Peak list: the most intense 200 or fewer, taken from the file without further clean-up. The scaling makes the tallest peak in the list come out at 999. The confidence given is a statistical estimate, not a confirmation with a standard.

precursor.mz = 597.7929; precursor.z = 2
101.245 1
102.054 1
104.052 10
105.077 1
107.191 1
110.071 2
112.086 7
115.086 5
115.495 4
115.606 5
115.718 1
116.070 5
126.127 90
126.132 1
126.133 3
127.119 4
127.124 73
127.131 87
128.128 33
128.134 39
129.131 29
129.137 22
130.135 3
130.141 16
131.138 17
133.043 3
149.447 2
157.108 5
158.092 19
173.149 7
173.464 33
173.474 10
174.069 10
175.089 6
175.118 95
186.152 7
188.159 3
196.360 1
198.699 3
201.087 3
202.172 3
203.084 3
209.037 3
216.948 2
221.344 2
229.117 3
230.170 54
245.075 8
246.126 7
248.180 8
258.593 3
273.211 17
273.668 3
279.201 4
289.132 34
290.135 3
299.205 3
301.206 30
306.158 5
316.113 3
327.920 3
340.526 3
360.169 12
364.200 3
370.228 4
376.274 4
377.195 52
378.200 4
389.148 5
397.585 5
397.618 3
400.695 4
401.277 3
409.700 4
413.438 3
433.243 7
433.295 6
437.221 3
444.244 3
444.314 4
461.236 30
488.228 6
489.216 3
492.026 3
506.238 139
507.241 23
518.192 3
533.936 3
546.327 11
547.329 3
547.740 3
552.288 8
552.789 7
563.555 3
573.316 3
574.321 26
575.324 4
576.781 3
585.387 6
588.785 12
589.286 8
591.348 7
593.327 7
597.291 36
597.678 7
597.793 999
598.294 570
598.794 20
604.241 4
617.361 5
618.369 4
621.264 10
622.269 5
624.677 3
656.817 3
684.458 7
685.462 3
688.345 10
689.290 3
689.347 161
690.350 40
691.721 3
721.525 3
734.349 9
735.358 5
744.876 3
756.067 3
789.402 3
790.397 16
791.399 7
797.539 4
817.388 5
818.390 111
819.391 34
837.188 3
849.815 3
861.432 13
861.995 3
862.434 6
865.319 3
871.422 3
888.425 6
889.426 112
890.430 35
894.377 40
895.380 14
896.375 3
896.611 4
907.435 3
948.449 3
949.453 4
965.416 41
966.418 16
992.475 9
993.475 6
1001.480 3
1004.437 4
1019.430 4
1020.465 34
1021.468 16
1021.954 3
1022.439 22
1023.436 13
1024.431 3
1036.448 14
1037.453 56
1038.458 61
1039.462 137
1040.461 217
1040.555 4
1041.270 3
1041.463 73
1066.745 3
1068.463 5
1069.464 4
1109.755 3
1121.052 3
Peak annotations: y1 +R 175.118, y2 +M 306.158, y3 +A 377.195, y4 +E 506.238, y5 +D 621.264, y6 +I 734.349, y7 +C[Carbamidomethyl] 894.377, b1 +[TMT6plex]-A 301.206, b2 +C[Carbamidomethyl] 461.236, b3 +I 574.321, b4 +D 689.347, b5 +E 818.390, b6 +A 889.426, b7 +M 1020.465, y1-H2O 157.108, y1-NH3 158.092, y2-NH3 289.132, y3-NH3 360.169, y4-H2O 488.228, y4-NH3 489.216, y5-NH3 604.241, b6-H2O 871.422, a1 273.211, a2 433.243, a3 546.327, a5 790.397, a6 861.432, a7 992.475, precursor-H2O++ 588.785, precursor++ 597.793, internal AM-CO 175.089, internal EA 201.087, internal AM 203.084, internal ID 229.117, internal DE 245.075, internal DEA 316.113, internal C[Carbamidomethyl]ID 389.148, internal C[Carbamidomethyl]IDE 518.192, immonium E 102.054, immonium M 104.052, immonium R-NH3 112.086, immonium C(cam) 133.043, cleaved tag 230.170, reporter 126.127, reporter 126.132, reporter 126.133, reporter 127.119, reporter 127.124, reporter 127.131, reporter 128.128, reporter 128.134, reporter 129.131, reporter 129.137, reporter 130.135, reporter 130.141, reporter 131.138, y2-NH3 isotope 290.135, y3 isotope 378.200, y4 isotope 507.241, a3 isotope 547.329, b3 isotope 575.324, precursor-H2O++ isotope 589.286, precursor++ isotope 598.294, precursor++ 2nd isotope 598.794, y5 isotope 622.269, b4 isotope 690.350, y6 isotope 735.358, a5 isotope 791.399, b5 isotope 819.391, a6 isotope 862.434, b6 isotope 890.430, y7 isotope 895.380, a7 isotope 993.475, b7 isotope 1021.468
Candidate sequences: {"[TMT6plex]-AC[Carbamidomethyl]IDEAMR": "99%"}
Modified residues: a TMT 6/10/11-plex tag on the N-terminus and carbamidomethylation on C2 | Theoretical neutral mass: 1193.5736 Da | Precursor error: -1.9 ppm | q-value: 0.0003

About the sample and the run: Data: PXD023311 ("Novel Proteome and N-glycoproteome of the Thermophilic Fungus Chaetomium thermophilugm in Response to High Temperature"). Source species: Thermochaetoides thermophila. Recorded for this sample: strain: CGMCC 3.17990; material: mycelium; medium: CCM medium; time: 3 days growth; temperature: 30, 50 and 55 °C mixed in one TMT set; fraction: 8. Protein cleavage by trypsin. Instrument and fragmentation method: Q Exactive Plus, HCD.